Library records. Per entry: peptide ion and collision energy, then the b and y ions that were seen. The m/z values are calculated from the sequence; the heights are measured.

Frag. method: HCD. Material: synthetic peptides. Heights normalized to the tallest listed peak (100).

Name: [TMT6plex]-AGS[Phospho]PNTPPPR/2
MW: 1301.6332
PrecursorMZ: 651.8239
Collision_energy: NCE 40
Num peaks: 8
175.119 26 y1
272.172 10 y2
301.207 23 b1
358.229 21 b2
369.224 11 y3
466.277 100 y4
567.325 7 y5
778.421 73 y7

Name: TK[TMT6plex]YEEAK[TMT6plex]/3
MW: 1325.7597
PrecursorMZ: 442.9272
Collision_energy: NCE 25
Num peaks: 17
224.160 7 y2²⁺
288.681 2 y3²⁺
311.692 4 b3²⁺
353.203 3 y4²⁺
376.213 11 b4²⁺
376.276 45 y1
434.734 6 y5²⁺
440.734 8 b5²⁺
447.313 77 y2
459.313 100 b2
476.253 2 b6²⁺
576.355 82 y3
613.363 3 y6²⁺
622.376 35 b3
705.398 17 y4
751.419 12 b4
868.461 3 y5

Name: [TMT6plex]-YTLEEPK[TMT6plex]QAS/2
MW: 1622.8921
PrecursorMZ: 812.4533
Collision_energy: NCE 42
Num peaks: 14
393.234 71 b1
494.281 66 b2
607.365 34 b3
660.384 14 b7²⁺
662.403 13 y4
724.414 17 b8²⁺
736.408 67 b4
759.456 100 y5
759.932 7 b9²⁺
865.450 60 b5
888.499 16 y6
1017.541 11 y7
1130.625 5 y8
1231.673 8 y9

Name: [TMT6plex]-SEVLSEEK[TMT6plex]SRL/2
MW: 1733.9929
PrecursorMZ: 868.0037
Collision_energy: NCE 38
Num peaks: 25
288.203 7 y2
317.202 38 b1
375.235 7 y3
431.271 5 y5²⁺
446.245 100 b2
539.309 5 y7²⁺
545.313 69 b3
645.385 16 y9²⁺
658.397 42 b4
680.890 9 b8²⁺
709.906 5 y10²⁺
724.406 9 b9²⁺
732.493 31 y4
745.429 17 b5
802.456 67 b10²⁺
861.536 31 y5
874.472 21 b6
990.578 10 y6
1003.515 18 b7
1077.610 41 y7
1190.694 37 y8
1289.763 27 y9
1360.772 3 b8
1418.805 14 y10
1447.804 3 b9

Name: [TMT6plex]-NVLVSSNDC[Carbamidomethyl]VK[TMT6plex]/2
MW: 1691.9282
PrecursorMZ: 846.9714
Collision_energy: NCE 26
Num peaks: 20
344.213 47 b1
376.276 62 y1
443.282 74 b2
475.344 8 y2
556.366 90 b3
635.375 80 y3
655.434 90 b4
742.466 23 b5
750.402 7 y4
829.498 16 b6
864.445 13 y5
943.541 8 b7
951.477 28 y6
1038.509 100 y7
1058.568 60 b8
1137.577 63 y8
1218.599 9 b9
1250.661 58 y9
1317.667 23 b10
1349.730 19 y10

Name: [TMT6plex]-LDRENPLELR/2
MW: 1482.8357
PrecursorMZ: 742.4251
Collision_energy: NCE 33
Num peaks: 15
175.119 53 y1
288.203 100 y2
458.281 33 b2
513.788 62 y8²⁺
534.306 5 b7²⁺
598.827 23 b8²⁺
614.382 6 b3
627.382 16 y5
655.369 24 b9²⁺
741.425 17 y6
857.468 8 b5
870.468 6 y7
1026.569 18 y8
1196.647 80 b8
1309.731 24 b9

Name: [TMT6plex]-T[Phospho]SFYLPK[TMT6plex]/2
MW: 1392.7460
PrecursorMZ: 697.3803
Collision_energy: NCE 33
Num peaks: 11
376.276 10 y1
411.184 27 b1
473.328 100 y2
498.216 4 b2
586.413 19 y3
645.285 7 b3
749.476 13 y4
808.348 9 b4
896.544 6 y5
921.432 13 b5
983.576 16 y6

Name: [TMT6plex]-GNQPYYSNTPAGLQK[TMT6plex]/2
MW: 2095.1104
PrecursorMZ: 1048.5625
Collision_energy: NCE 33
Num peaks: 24
287.192 9 b1
376.276 51 y1
401.235 30 b2
504.334 36 y2
529.293 100 b3
617.418 10 y3
626.346 5 b4
674.440 24 y4
745.477 5 y5
784.420 3 y12²⁺
789.409 23 b5
842.530 71 y6
943.577 13 y7
952.473 19 b6
1057.620 8 y8
1144.652 16 y9
1153.548 10 b8
1254.595 14 b9
1307.716 8 y10
1422.685 2 b11
1470.779 2 y11
1479.707 2 b12
1567.832 8 y12
1592.791 2 b13

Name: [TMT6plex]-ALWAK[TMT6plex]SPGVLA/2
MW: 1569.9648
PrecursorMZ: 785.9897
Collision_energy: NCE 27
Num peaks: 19
301.207 11 b1
414.291 16 b2
456.282 14 y5
514.836 11 b5²⁺
543.314 4 y6
558.352 21 b6²⁺
579.348 1 y9²⁺
600.371 8 b3
635.390 9 b8²⁺
635.890 4 y10²⁺
671.408 9 b4
684.924 86 b9²⁺
741.466 100 b10²⁺
900.572 6 y7
971.609 7 y8
1028.666 4 b5
1115.698 9 b6
1157.688 8 y9
1270.772 4 y10

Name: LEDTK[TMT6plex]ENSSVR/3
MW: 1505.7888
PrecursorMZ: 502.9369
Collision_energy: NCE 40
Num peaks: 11
175.119 100 y1
243.134 26 b2
274.187 12 y2
361.219 21 y3
448.251 35 y4
524.801 17 y7²⁺
562.294 41 y5
575.325 73 y8²⁺
632.838 93 y9²⁺
691.337 44 y6
697.360 49 y10²⁺